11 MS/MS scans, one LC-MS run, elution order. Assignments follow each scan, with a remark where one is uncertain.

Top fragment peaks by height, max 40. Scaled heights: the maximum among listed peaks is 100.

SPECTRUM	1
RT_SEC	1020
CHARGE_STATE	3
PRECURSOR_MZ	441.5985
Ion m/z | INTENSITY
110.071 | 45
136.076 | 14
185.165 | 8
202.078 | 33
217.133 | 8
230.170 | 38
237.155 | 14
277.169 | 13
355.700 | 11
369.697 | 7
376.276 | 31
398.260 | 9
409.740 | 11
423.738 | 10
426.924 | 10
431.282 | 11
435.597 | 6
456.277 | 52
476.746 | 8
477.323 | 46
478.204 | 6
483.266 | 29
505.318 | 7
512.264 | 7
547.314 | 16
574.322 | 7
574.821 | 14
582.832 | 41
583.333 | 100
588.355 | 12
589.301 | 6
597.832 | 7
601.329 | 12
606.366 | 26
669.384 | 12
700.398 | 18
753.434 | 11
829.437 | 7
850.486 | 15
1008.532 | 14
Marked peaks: 376.276: y1 +K(tmt), 477.323: y2 +T, 606.366: y3 +E, 753.434: y4 +F, 850.486: y5 +P, 237.155: b2^2+ +(tmt)-SR, 423.738: b5^2+ +PFE, 588.355: y3-H2O, 456.277: b2-NH3, 277.169: b3-NH3^2+, 700.398: b4-NH3, 829.437: b5-NH3, 435.597: prec-H2O^3+, 230.170: intact tag
Matches:
* (tmt)-SRPFETK(tmt)	99%
PTMs: a TMT 6/10/11-plex tag on the N-terminus and a TMT 6/10/11-plex tag on K7
Monoisotopic mass: 1321.7760 Da
Termini: one end was not made by the enzyme

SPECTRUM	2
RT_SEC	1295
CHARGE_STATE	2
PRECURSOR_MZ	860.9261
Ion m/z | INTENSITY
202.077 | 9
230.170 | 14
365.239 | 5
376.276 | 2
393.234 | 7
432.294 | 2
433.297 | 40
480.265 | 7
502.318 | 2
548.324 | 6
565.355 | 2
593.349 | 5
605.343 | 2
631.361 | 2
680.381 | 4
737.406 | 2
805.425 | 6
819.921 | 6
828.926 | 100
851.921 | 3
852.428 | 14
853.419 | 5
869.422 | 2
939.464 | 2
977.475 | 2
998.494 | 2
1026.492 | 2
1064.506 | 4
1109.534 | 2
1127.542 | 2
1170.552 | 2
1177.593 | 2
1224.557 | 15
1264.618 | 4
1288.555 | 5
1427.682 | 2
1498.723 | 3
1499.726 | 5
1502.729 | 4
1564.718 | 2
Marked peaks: 376.276: y1 +K(tmt), 433.297: y2 +G, 548.324: y3 +N(deam), 869.422: y6 +SSM(ox), 393.234: b1 +(tmt)-Y, 480.265: b2 +S, 593.349: b3 +L, 680.381: b4 +S, 737.406: b5 +G, 852.428: b6 +D, 939.464: b7 +S, 1026.492: b8 +S, 1288.555: b10 +M(ox)N(deam), 631.361: y4-CH4SO, 805.425: y6-CH4SO, 977.475: y8-CH4SO, 1064.506: y9-CH4SO, 1177.593: y10-CH4SO, 1224.557: y10-NH3, 1264.618: y11-CH4SO, 1109.534: b9-CH4SO, 365.239: a1, 565.355: a3, 998.494: a8, 828.926: prec-CH4SO^2+, 851.921: prec-H2O^2+, 230.170: intact tag
Matches:
* (tmt)-YSLSGDSSM(ox)N(deam)GK(tmt)	99%
PTMs: a TMT 6/10/11-plex tag on the N-terminus, oxidation on M9, deamidation on N10 and a TMT 6/10/11-plex tag on K12
Monoisotopic mass: 1719.8391 Da

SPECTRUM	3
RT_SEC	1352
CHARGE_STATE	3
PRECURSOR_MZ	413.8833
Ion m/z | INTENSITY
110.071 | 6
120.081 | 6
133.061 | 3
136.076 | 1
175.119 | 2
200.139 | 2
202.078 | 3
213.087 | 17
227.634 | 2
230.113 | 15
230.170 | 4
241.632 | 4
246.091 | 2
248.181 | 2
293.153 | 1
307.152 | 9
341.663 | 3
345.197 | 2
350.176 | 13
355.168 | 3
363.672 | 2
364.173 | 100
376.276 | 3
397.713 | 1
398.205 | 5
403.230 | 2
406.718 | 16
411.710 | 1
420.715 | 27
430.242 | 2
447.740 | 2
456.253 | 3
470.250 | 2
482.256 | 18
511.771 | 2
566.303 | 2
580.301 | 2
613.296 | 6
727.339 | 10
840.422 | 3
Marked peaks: 133.061: y1 +N, 230.113: y2 +P, 345.197: b1 +(tmt)-D, 482.256: b2 +H, 241.632: b2^2+, 613.296: b3 +M, 307.152: b3^2+, 727.339: b4 +N, 364.173: b4^2+, 840.422: b5 +L, 420.715: b5^2+, 470.250: b6^2+ +V, 213.087: y2-NH3, 355.168: b4-H2O^2+, 411.710: b5-H2O^2+, 246.091: MN internal, 110.071: imm H, 230.170: intact tag
Matches:
* (tmt)-DHMNLVAPN	99%
PTMs: a TMT 6/10/11-plex tag on the N-terminus
Monoisotopic mass: 1238.6280 Da
Termini: one end was not made by the enzyme

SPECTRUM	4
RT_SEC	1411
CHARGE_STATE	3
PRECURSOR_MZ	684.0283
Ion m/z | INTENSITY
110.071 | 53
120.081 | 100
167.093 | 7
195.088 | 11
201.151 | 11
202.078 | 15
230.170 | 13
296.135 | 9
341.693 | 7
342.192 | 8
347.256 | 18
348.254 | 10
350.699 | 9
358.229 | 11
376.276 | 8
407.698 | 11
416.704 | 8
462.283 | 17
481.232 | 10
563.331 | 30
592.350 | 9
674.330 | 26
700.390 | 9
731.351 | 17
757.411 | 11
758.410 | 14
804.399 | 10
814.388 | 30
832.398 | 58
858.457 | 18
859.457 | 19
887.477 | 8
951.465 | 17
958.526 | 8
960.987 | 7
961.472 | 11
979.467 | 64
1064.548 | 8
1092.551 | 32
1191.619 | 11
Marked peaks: 376.276: y1 +K(tmt), 592.350: y3 +TD, 887.477: y6 +TGH, 358.229: b1 +(tmt)-Q, 674.330: b4 +SND, 731.351: b5 +G, 832.398: b6 +T, 979.467: b7 +F, 1092.551: b8 +L, 814.388: b6-H2O, 804.399: a6, 167.093: GH-CO internal, 195.088: GH internal, 296.135: TGH internal, 110.071: imm H, 120.081: imm F, 230.170: intact tag
Matches:
* (tmt)-QSNDGTFLATGHTDK(tmt)	75%

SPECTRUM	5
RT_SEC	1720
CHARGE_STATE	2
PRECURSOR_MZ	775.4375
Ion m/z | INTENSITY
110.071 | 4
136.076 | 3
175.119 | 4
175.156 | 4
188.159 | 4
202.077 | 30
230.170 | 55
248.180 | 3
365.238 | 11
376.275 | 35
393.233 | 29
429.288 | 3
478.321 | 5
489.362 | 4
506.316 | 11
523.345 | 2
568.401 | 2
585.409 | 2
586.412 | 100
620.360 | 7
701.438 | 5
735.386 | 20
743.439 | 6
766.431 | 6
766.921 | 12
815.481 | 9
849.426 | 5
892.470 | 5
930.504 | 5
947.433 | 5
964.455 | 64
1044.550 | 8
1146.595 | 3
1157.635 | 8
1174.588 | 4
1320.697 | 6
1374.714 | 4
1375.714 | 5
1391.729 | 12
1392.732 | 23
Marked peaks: 376.275: y1 +K(tmt), 489.362: y2 +L, 586.412: y3 +P, 701.438: y4 +D, 815.481: y5 +N, 930.504: y6 +N(deam), 1044.550: y7 +N, 1157.635: y8 +I, 393.233: b1 +(tmt)-Y, 506.316: b2 +I, 620.360: b3 +N, 735.386: b4 +N(deam), 849.426: b5 +N, 964.455: b6 +D, 1174.588: b8 +PL, 568.401: y3-H2O, 947.433: b6-NH3, 365.238: a1, 478.321: a2, 1146.595: a8, 766.431: prec-H2O^2+, 766.921: prec-NH3^2+, 136.076: imm Y, 230.170: intact tag
Matches:
* (tmt)-YINN(deam)NDPLK(tmt)	99%
PTMs: a TMT 6/10/11-plex tag on the N-terminus, deamidation on N4 and a TMT 6/10/11-plex tag on K9
Monoisotopic mass: 1548.8554 Da

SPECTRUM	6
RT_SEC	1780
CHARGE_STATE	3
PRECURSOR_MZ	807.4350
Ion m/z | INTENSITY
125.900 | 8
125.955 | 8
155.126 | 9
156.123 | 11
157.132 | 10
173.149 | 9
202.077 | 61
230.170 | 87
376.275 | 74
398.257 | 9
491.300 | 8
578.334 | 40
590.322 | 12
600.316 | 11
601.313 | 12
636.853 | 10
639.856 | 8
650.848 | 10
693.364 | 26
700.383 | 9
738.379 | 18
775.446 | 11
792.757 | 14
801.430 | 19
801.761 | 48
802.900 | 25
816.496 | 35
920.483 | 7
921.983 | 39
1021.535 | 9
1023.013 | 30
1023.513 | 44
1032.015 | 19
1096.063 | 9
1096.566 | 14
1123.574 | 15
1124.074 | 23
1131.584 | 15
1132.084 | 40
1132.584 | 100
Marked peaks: nothing assigned
Matches: no reliable match

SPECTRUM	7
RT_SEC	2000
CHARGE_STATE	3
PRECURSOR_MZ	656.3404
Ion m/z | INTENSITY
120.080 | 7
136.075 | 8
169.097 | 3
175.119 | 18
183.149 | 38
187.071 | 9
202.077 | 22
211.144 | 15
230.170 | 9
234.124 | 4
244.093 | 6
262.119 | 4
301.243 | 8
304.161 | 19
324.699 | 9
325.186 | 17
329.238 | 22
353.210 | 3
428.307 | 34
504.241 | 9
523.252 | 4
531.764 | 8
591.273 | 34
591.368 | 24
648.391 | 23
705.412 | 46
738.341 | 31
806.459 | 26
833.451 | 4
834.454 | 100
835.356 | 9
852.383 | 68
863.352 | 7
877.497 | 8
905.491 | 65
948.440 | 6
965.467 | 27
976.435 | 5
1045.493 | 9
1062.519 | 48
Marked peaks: 175.119: y1 +R, 304.161: y2 +E, 504.241: y4 +AE, 591.273: y5 +S, 738.341: y6 +F, 852.383: y7 +N, 965.467: y8 +L, 1062.519: y9 +P, 531.764: y9^2+, 329.238: b1 +(tmt)-V, 428.307: b2 +V, 591.368: b3 +Y, 648.391: b4 +G, 705.412: b5 +G, 834.454: b6 +E, 905.491: b7 +A, 835.356: y7-NH3, 948.440: y8-NH3, 1045.493: y9-NH3, 523.252: y9-NH3^2+, 301.243: a1, 806.459: a6, 877.497: a7, 169.097: AP internal, 183.149: PL-CO internal, 187.071: GE internal, 211.144: PL internal, 234.124: NF-CO internal, 244.093: GGE internal, 262.119: NF internal, 325.186: PLN internal, 120.080: imm F, 136.075: imm Y, 230.170: intact tag
Matches:
* (tmt)-VVYGGEAPLNFSAEER	99%
PTMs: a TMT 6/10/11-plex tag on the N-terminus
Monoisotopic mass: 1965.9999 Da
Termini: one end was not made by the enzyme

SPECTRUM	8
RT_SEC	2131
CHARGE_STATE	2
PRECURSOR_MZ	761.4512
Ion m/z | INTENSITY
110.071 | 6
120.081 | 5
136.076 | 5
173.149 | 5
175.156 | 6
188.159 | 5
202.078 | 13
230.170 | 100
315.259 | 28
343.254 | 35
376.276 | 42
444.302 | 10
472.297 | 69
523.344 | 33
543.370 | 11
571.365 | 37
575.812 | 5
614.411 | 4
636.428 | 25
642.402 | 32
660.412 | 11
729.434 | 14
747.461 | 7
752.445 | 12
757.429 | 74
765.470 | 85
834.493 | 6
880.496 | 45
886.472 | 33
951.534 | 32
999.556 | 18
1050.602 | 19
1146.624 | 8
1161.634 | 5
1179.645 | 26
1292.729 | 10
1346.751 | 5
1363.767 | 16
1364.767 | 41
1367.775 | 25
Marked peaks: 376.276: y1 +K(tmt), 523.344: y2 +F, 636.428: y3 +I, 765.470: y4 +E, 880.496: y5 +N(deam), 951.534: y6 +A, 1050.602: y7 +V, 1179.645: y8 +E, 343.254: b1 +(tmt)-I, 472.297: b2 +E, 571.365: b3 +V, 642.402: b4 +A, 757.429: b5 +N(deam), 886.472: b6 +E, 999.556: b7 +I, 1146.624: b8 +F, 747.461: y4-H2O, 1161.634: y8-H2O, 315.259: a1, 444.302: a2, 543.370: a3, 614.411: a4, 729.434: a5, 752.445: prec-H2O^2+, 120.081: imm F, 230.170: intact tag
Matches:
* (tmt)-IEVAN(deam)EIFK(tmt)	99%
PTMs: a TMT 6/10/11-plex tag on the N-terminus, deamidation on N5 and a TMT 6/10/11-plex tag on K9
Monoisotopic mass: 1520.8856 Da

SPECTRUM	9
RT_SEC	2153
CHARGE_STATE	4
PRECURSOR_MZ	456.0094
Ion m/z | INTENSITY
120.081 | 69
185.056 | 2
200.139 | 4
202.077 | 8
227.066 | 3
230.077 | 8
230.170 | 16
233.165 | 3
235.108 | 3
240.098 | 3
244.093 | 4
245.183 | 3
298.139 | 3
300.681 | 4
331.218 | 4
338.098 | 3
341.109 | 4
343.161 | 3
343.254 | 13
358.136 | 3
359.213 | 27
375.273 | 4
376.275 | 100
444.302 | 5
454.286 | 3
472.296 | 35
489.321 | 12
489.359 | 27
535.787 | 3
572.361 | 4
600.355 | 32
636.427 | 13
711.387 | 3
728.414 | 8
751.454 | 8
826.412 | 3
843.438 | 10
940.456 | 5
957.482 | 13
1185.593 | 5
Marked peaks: 376.275: y1 +K(tmt), 489.359: y2 +L, 245.183: y2^2+, 636.427: y3 +F, 751.454: y4 +D, 843.438: b5, 957.482: b6 +N, 1185.593: b8 +ID, 826.412: b5-NH3, 940.456: b6-NH3, 244.093: EN internal, 343.161: NID internal, 120.081: imm F, 230.170: intact tag
Matches:
* (tmt)-N(deam)LQQENIDFLK(tmt)	45%
* (tmt)-NLQ(deam)QENIDFLK(tmt)	25%
* (tmt)-NLQQ(deam)ENIDFLK(tmt)	20%
Same sequence; the site is what is uncertain.

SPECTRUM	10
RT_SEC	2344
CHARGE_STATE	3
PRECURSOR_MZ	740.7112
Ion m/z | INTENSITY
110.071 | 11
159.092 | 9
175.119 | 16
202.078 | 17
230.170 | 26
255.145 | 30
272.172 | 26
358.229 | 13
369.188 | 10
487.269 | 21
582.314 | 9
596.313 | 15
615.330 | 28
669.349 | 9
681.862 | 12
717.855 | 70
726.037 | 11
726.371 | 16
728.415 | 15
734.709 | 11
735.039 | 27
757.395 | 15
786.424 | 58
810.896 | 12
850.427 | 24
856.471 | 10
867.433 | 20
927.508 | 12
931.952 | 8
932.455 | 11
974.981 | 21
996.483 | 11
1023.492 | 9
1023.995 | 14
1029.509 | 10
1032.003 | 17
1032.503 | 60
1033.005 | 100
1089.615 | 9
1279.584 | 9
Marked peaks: 175.119: y1 +R, 272.172: y2 +P, 786.424: y6, 1029.509: y8 +QD, 867.433: y14^2+, 931.952: y15^2+ +E, 358.229: b1 +(tmt)-Q, 487.269: b2 +E, 615.330: b3 +Q, 728.415: b4 +I, 856.471: b5 +Q, 927.508: b6 +A, 255.145: y2-NH3, 369.188: y3-NH3, 734.709: prec-H2O^3+, 735.039: prec-NH3^3+, 159.092: imm W, 230.170: intact tag, 932.455: y15^2+ isotope
Matches:
* (tmt)-QEQIQAIEQDWLTNPR, carrying a sodium ion in place of a proton (+21.982 Da) at an undetermined site	90%

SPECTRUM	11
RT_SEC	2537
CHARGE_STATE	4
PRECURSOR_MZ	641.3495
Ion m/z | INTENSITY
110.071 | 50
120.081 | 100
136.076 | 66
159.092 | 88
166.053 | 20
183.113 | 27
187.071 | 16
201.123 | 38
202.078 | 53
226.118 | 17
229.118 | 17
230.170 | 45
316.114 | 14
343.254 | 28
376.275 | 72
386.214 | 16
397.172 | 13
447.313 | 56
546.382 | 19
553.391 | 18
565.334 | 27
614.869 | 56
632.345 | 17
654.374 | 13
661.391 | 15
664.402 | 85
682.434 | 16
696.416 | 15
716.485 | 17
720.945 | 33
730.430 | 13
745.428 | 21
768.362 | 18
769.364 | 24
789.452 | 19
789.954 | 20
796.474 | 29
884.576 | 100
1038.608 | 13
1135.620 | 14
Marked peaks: 376.275: y1 +K(tmt), 447.313: y2 +A, 546.382: y3 +V, 716.485: y5 +GL, 884.576: y7 +PA, 696.416: y12^2+, 789.452: y13^2+ +W, 229.118: b2 +EV, 397.172: b4-H2O, 201.123: a2, 226.118: PAG internal, 316.114: ADE internal, 110.071: imm H, 159.092: imm W, 230.170: intact tag, 789.954: y13^2+ isotope
Matches:
* EVADEVGATLWADIAHPAGLVAK(tmt)	90%
PTMs: a TMT 6/10/11-plex tag on K23
Monoisotopic mass: 2561.3692 Da

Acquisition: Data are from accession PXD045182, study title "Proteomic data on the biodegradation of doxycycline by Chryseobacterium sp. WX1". Material from Chryseobacterium sp. P567 was analysed. Experimental condition: strain: WX1; material: cells; time: 24 h; medium: doxycycline degradation medium. Digestion was done with trypsin. The spectra come from Orbitrap Exploris 480, and fragmentation was by HCD.